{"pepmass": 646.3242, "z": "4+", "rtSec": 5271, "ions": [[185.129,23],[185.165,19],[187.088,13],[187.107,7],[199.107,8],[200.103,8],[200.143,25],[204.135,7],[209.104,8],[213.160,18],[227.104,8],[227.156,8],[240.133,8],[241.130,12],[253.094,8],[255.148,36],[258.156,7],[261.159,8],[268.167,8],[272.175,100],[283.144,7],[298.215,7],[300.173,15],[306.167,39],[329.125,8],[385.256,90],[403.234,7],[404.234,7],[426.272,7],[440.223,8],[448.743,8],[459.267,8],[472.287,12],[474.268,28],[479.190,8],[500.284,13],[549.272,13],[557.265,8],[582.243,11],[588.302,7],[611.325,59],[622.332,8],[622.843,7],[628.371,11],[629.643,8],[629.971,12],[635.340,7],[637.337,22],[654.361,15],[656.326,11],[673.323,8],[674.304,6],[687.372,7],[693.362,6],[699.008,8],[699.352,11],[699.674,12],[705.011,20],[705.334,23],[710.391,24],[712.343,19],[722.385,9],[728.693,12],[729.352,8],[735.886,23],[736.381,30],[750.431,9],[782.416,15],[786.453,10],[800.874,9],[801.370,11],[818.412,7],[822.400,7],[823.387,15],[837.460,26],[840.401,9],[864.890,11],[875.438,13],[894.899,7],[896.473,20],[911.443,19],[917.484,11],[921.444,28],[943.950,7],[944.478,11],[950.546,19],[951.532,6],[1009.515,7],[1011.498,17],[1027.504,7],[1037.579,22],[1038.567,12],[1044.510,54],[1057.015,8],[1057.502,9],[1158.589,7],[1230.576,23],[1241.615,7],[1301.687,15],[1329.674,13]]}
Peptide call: WIVAPEHDQSGTSHSISLHDPLR
Assignment confidence: 0.99
Mods: none
Formula: C113H172N34O36
Bonds covered: 12 of 22
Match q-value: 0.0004
Protein match: 5'-nucleotidase SurE (surE, Q1LG39)
Residues: 37-59
Peptide ends: one end was not made by the enzyme
Order taken from the database: W1-I2, P5-E6, D8-H14, P21-R23
Annotation: 385.256 -> y3 | 500.284 -> y4 | 637.337 -> y5 | 750.431 -> y6 | 837.460 -> y7 | 950.546 -> y8 | 1037.579 -> y9 | 875.438 -> y16++ | 943.950 -> y17++ | 629.643 -> y17+++ | 1057.015 -> y19++ | 705.011 -> y19+++ | 728.693 -> y20+++ | 300.173 -> b2 | 622.332 -> y11-H2O++ | 864.890 -> b16-NH3++ | 272.175 -> a2 | 268.167 -> int(VAP) | 479.190 -> int(PEHD) | 629.971 -> y17+++ iso1

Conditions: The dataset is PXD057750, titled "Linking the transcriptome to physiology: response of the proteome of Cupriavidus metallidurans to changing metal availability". Source species: Cupriavidus metallidurans CH34. Experimental condition: medium: Tris-buffered mineral salt medium with sodium gluconate. Protease for the digest: trypsin. The mass spectrometer used was Orbitrap Exploris 480, with HCD as the fragmentation method.